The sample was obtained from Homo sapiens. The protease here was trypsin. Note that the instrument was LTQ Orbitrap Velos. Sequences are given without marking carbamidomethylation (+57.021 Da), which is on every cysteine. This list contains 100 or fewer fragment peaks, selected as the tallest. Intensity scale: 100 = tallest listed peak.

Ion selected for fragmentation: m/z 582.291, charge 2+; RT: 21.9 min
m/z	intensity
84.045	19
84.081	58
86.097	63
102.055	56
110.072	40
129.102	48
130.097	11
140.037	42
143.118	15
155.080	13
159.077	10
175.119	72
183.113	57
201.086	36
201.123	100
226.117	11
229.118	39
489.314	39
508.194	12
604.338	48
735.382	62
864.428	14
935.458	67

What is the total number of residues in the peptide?
Peptide length = 10 residues.

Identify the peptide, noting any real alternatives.
EVAEMDSVKR
P(correct): 0.99
Competing matches: none close

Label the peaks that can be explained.
201.123 (a2), 175.119 (y1), 935.458 (y8), 735.382 (y6), 84.081 (K-NH3 immonium), 102.055 (a1), 604.338 (y5), 489.314 (y4), 229.118 (b2), 201.086 (AE internal), 84.045 (E-H2O immonium), 864.428 (y7)

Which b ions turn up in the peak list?
b2.

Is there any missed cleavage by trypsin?
1, namely after K9.

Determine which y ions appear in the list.
y1, y4, y5, y6, y7 and y8.

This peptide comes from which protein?
Epiplakin (EPPK1, P58107), residues 1556 to 1565.